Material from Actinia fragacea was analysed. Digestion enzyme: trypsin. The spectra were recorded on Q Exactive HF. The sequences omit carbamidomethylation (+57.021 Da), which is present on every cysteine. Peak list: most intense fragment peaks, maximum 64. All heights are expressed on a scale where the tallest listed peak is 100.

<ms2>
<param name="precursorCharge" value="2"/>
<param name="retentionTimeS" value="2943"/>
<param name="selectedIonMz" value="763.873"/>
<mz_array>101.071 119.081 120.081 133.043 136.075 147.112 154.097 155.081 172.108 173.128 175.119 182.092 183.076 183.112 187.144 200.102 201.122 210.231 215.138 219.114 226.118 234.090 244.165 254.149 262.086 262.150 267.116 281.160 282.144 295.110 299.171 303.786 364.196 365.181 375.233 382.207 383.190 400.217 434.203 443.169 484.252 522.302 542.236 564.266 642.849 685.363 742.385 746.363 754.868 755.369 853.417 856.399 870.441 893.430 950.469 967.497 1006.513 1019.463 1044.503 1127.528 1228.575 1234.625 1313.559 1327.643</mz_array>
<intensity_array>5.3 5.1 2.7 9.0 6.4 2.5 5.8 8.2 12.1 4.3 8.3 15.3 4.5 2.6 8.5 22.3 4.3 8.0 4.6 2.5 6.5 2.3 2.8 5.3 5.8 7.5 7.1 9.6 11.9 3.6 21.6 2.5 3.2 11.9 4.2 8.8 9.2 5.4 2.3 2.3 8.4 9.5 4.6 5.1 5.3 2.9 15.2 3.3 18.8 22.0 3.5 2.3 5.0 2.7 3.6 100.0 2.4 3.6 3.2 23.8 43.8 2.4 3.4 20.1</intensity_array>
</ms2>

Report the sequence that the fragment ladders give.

The precursor has m/z 763.873 and charge 2+, which gives a neutral mass of 1525.731 Da.

y series, C-terminal end first, starting from the mass of water plus a proton (19.018):
y1 175.119: +156.101 = R
y2 262.150: +87.031 = S
y3 375.233: +113.083 = L/I
y4 522.302: +147.069 = F
y5 685.363: +163.061 = Y
y6 742.385: +57.022 = G
y7 870.441: +128.056 = Q
y8 967.497: +97.056 = P
y9 1127.528: +160.031 = C(+57.02)
y10 1228.575: +101.047 = T
y11 1327.643: +99.068 = V
Gap between the last y ion and the whole peptide (MH+): 199.10 = maybe A + Q; order not shown

b series | from N-terminus | start H+ (1.007):
b2 200.102: +199.095 = maybe A + Q; order not shown
b3 299.171: +99.069 = V
b4 400.217: +101.046 = T

From these steps alone: <199.095>VTCPQGYFLSR. Mass does not tell L from I, so L stands for either.

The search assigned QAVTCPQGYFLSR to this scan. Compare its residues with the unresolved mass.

QA weighs 199.096, for the gap of 199.095.
The peptide's calculated mass is 1525.735 Da.

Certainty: 99%
Matched peaks: a1 at 101.07; imm(F) at 120.08; imm(C(cam)) at 133.04; imm(Y) at 136.08; a2 at 172.11; int. VT-CO at 173.13; y1 at 175.12; b2-H2O at 182.09; b2-NH3 at 183.08; int. VT-H2O at 183.11; b2 at 200.10; int. VT at 201.12; int. PQ at 226.12; int. TC-CO at 234.09; int. TC at 262.09; y2 at 262.15; b3-H2O at 281.16; b3-NH3 at 282.14; b3 at 299.17; y3 at 375.23; b4-H2O at 382.21; b4-NH3 at 383.19; b4 at 400.22; int. CPQG at 443.17; y8^2+ at 484.25; y4 at 522.30; b5-H2O at 542.24; y9^2+ at 564.27; y5 at 685.36; y6 at 742.39; precursor-H2O^2+ at 754.87; precursor-H2O^2+ isotope at 755.37; y7-NH3 at 853.42; y7 at 870.44; y8-NH3 at 950.47; y8 at 967.50; y9 at 1127.53; y10 at 1228.58; y11 at 1327.64